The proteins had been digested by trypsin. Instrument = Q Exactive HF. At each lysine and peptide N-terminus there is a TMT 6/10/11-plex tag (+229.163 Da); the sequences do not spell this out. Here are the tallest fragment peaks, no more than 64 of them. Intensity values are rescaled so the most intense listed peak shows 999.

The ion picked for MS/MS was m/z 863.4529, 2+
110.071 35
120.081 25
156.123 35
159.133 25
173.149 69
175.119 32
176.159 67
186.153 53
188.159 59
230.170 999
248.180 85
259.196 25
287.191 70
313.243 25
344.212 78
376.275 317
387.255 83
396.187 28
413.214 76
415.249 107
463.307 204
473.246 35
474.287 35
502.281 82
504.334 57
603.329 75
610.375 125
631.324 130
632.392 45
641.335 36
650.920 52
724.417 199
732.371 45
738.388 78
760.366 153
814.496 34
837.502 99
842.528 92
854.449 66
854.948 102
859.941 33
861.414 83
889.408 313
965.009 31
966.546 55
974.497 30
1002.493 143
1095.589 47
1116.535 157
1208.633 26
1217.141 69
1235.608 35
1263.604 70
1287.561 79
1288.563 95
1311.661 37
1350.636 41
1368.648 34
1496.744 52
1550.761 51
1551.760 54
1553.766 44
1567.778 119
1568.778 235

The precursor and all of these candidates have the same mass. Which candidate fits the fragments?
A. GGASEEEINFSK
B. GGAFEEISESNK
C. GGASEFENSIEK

It is A, GGASEEEINFSK. The matched b and y ions number 19 for A, 6 for B and 9 for C.

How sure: 99%
Ions assigned: {"120.081": "immonium F", "230.170": "cleaved tag", "259.196": "a1", "287.191": "b1", "344.212": "b2", "376.275": "y1", "387.255": "a3", "415.249": "b3", "463.307": "y2", "474.287": "a4", "502.281": "b4", "603.329": "a5", "610.375": "y3", "631.324": "b5", "724.417": "y4", "732.371": "a6", "760.366": "b6", "837.502": "y5", "854.449": "prec-18(2+)", "854.948": "prec-17(2+)", "861.414": "a7", "889.408": "b7", "966.546": "y6", "974.497": "a8", "1002.493": "b8", "1095.589": "y7", "1116.535": "b9", "1235.608": "a10", "1263.604": "b10", "1311.661": "y9", "1350.636": "b11"}